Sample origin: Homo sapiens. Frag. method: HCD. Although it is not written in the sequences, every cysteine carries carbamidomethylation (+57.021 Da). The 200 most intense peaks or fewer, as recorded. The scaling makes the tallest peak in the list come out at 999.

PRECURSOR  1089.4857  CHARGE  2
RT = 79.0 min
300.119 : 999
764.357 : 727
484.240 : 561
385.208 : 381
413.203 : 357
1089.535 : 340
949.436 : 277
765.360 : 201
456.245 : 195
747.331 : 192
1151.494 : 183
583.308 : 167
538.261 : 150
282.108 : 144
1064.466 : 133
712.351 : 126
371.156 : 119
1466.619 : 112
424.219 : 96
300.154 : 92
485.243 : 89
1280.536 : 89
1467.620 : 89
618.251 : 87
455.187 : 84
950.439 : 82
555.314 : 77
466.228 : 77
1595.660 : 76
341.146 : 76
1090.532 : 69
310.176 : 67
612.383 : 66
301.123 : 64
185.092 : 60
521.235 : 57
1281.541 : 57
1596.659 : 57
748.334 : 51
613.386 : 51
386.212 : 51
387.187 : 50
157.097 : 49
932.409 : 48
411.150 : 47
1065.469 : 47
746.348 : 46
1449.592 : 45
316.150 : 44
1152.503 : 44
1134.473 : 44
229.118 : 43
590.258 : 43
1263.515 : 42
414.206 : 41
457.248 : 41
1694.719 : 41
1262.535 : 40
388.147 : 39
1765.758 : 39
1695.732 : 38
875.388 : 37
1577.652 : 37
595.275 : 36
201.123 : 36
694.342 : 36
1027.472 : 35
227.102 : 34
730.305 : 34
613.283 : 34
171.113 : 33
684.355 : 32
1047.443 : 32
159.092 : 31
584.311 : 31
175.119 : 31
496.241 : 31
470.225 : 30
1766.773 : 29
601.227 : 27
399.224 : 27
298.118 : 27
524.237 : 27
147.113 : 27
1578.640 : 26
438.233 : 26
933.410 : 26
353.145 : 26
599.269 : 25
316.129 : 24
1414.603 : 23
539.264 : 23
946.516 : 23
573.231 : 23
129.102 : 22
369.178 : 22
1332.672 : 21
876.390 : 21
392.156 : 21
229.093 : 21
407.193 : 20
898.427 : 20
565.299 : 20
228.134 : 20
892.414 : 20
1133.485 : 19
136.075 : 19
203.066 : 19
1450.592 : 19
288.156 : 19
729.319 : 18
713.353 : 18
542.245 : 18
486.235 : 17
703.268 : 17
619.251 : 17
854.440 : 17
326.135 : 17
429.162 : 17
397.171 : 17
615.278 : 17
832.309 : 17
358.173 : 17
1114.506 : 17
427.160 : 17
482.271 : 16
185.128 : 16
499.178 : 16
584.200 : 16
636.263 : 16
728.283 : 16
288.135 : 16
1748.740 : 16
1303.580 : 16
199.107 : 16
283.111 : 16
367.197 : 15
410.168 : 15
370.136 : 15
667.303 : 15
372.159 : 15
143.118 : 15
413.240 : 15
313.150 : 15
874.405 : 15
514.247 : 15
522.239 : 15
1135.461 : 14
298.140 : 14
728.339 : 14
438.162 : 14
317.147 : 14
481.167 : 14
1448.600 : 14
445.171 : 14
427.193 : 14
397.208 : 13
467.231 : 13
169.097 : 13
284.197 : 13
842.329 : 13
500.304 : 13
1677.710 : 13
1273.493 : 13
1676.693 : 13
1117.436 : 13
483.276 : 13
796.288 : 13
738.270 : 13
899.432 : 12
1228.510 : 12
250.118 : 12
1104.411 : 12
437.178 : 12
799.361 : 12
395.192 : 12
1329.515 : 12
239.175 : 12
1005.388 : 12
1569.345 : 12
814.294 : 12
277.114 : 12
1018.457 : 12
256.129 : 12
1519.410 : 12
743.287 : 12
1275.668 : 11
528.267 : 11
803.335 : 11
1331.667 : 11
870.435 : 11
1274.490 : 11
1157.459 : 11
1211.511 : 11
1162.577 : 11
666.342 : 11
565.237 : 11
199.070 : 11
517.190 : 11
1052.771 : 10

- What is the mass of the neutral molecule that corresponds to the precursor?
  2176.957 Da, the result of (m/z minus 1.00728) times 2.

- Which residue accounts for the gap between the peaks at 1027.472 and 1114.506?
  The separation is 87.034, consistent with serine (S) at residue mass 87.032.

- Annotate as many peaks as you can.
  147.113 → y1
310.176 → y2
424.219 → y3
538.261 → y4
667.303 → y5
764.357 → y6
892.414 → y7
949.436 → y8
1064.466 → y9
1151.494 → y10
1280.536 → y11
1466.619 → y12
1595.660 → y13
1694.719 → y14
1765.758 → y15
185.092 → b2
300.119 → b3
413.203 → b4
484.240 → b5
583.308 → b6
712.351 → b7
898.427 → b8
1027.472 → b9
1114.506 → b10
1414.603 → b13
129.102 → y1-H2O
407.193 → y3-NH3
521.235 → y4-NH3
746.348 → y6-H2O
747.331 → y6-NH3
874.405 → y7-H2O
875.388 → y7-NH3
932.409 → y8-NH3
1047.443 → y9-NH3
1133.485 → y10-H2O
1134.473 → y10-NH3
1262.535 → y11-H2O
1263.515 → y11-NH3
1448.600 → y12-H2O
1449.592 → y12-NH3
1577.652 → y13-H2O
1748.740 → y15-NH3
282.108 → b3-H2O
395.192 → b4-H2O
466.228 → b5-H2O
565.299 → b6-H2O
694.342 → b7-H2O
1211.511 → b11-H2O
157.097 → a2
385.208 → a4
456.245 → a5
555.314 → a6
684.355 → a7
870.435 → a8
143.118 → internal-AV-CO
171.113 → internal-AV
185.128 → internal-IA
199.107 → internal-PE-CO
201.123 → internal-DI-CO
203.066 → internal-SD
227.102 → internal-PE
229.093 → internal-NN
229.118 → internal-DI
284.197 → internal-IAV
288.135 → internal-EW-CO
298.118 → internal-EW-H2O
298.140 → internal-SDI-H2O
300.154 → internal-DIA
316.129 → internal-EW
316.150 → internal-SDI
341.146 → internal-PEN
387.187 → internal-SDIA
388.147 → internal-SN(+0.98)GQ
392.156 → internal-NNY
399.224 → internal-DIAV
413.240 → internal-IAVE
427.160 → internal-EWE-H2O
445.171 → internal-EWE
455.187 → internal-PENN
486.235 → internal-AVEW
618.251 → internal-PENNY
136.075 → imm. Y
159.092 → imm. W
283.111 → b3-H2O iso1
301.123 → b3 iso1
386.212 → a4 iso1
414.206 → b4 iso1
457.248 → a5 iso1
467.231 → b5-H2O iso1
485.243 → b5 iso1
522.239 → y4-NH3 iso1
539.264 → y4 iso1
584.311 → b6 iso1
619.251 → internal-PENNY iso1
713.353 → b7 iso1
748.334 → y6-NH3 iso1
765.360 → y6 iso1
876.390 → y7-NH3 iso1
899.432 → b8 iso1
933.410 → y8-NH3 iso1
950.439 → y8 iso1
1065.469 → y9 iso1
1152.503 → y10 iso1
1281.541 → y11 iso1
1450.592 → y12-NH3 iso1
1467.620 → y12 iso1
1596.659 → y13 iso1
1695.732 → y14 iso1
1766.773 → y15 iso1

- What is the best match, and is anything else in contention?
  PSDIAVEWESN(+0.98)GQPENNYK
Confidence: 99%